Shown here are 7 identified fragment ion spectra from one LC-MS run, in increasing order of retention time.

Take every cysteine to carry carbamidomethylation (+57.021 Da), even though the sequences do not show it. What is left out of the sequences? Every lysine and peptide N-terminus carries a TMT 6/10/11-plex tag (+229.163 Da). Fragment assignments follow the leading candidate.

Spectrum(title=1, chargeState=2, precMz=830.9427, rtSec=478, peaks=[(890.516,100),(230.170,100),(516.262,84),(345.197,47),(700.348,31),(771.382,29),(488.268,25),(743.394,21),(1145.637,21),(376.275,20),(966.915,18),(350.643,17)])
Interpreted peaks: 376.275 [y1], 890.516 [y6], 1145.637 [y9], 345.197 [b1], 516.262 [b3], 700.348 [b5], 771.382 [b6], 488.268 [a3], 743.394 [a6], 230.170 [whole tag]
Sequence: DGNPSAPTSQTK
Match confidence: 0.90
Backbone bonds with an ion: 5 of 11
Observed mass: 1659.871 Da

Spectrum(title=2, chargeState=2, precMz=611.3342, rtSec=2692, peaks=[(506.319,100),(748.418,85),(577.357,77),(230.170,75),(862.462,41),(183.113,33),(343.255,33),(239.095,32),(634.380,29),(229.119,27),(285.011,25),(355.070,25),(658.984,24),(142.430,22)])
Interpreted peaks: 343.255 [b1], 506.319 [b2], 577.357 [b3], 634.380 [b4], 748.418 [b5], 862.462 [b6], 229.119 [y2-H2O], 230.170 [whole tag]
Sequence: LYAGNNIEV
Match confidence: 0.99
Backbone bonds with an ion: 6 of 8
Observed mass: 1220.654 Da

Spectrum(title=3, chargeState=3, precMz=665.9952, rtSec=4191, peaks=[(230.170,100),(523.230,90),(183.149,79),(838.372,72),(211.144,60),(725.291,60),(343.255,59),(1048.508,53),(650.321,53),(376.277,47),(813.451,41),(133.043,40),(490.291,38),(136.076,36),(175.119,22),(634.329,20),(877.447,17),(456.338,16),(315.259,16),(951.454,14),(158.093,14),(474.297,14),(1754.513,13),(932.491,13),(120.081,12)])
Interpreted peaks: 175.119 [y1], 523.230 [y4], 725.291 [y6], 838.372 [y7], 951.454 [y8], 1048.508 [y9], 343.255 [b1], 490.291 [b2], 650.321 [b3], 877.447 [b5], 158.093 [y1-NH3], 813.451 [b5-CH4SO], 315.259 [a1], 183.149 [PI-CO internal], 211.144 [PI internal], 133.043 [Imm-C(cam)], 230.170 [whole tag]
Sequence: LM[Oxidation]CLNAPILSDSTCR
Match confidence: 0.99
Backbone bonds with an ion: 10 of 14
Observed mass: 1994.964 Da

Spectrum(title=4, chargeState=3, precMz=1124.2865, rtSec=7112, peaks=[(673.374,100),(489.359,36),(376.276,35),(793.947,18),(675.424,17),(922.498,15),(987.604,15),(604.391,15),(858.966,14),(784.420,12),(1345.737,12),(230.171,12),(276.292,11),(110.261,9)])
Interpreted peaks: 376.276 [y1], 489.359 [y2], 604.391 [y3], 675.424 [y4], 987.604 [y7], 1345.737 [b8], 673.374 [b8++], 793.947 [b10++], 922.498 [b12++], 230.171 [whole tag]
Sequence: KLEAESNDLQEQIADLQAQIADLK
Match confidence: 0.90
Backbone bonds with an ion: 8 of 23
Observed mass: 3369.838 Da

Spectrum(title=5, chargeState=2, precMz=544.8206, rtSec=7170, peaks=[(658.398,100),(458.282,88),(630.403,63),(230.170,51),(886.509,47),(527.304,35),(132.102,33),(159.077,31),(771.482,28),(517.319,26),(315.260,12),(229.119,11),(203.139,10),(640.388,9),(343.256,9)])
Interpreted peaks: 132.102 [y1], 203.139 [y2], 343.256 [b1], 458.282 [b2], 658.398 [b4], 771.482 [b5], 886.509 [b6], 527.304 [b3-H2O], 640.388 [b4-H2O], 315.260 [a1], 517.319 [a3], 630.403 [a4], 229.119 [LD internal], 230.170 [whole tag]
Sequence: IDSLLDAL
Match confidence: 0.99
Backbone bonds with an ion: 6 of 7
Observed mass: 1087.627 Da

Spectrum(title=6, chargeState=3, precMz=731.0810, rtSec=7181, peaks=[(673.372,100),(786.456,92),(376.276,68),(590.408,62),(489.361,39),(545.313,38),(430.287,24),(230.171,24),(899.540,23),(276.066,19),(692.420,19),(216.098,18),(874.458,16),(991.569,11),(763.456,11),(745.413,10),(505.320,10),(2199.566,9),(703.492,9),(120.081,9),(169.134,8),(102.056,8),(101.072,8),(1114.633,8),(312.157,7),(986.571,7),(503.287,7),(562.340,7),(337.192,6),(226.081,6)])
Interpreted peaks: 376.276 [y1], 489.361 [y2], 590.408 [y3], 703.492 [y4], 430.287 [b2], 545.313 [b3], 673.372 [b4], 786.456 [b5], 899.540 [b6], 986.571 [b7], 1114.633 [b8], 216.098 [SQ internal], 276.066 [CD internal], 101.072 [Imm-Q], 230.171 [whole tag]
Sequence: SLDQLLSQVCDITLK
Match confidence: 0.99
Backbone bonds with an ion: 11 of 14
Observed mass: 2190.221 Da

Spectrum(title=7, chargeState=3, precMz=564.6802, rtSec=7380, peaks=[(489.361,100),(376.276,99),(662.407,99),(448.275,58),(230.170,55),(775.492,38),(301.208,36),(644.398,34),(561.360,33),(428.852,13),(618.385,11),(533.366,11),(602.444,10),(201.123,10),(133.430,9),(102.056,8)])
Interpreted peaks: 376.276 [y1], 489.361 [y2], 602.444 [y3], 301.208 [b1], 448.275 [b2], 561.360 [b3], 662.407 [b4], 775.492 [b5], 644.398 [b4-H2O], 533.366 [a3], 102.056 [Imm-E], 230.170 [whole tag]
Sequence: AFLTLAEDILK
Match confidence: 0.99
Backbone bonds with an ion: 8 of 10
Observed mass: 1691.019 Da

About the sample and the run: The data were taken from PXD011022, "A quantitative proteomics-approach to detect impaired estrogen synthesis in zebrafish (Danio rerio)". Taxon: Danio rerio. Tissue homogenized in urea/thiourea/CHAPS/TEAB; TCEP reduction, iodoacetamide alkylation, overnight trypsin digestion; TMT-6plex labelling and pooling; nanoLC gradient 5–95% acetonitrile, data-dependent acquisition on Q Exactive. Proteins were subjected to digestion with trypsin. For these measurements the instrument was Q Exactive.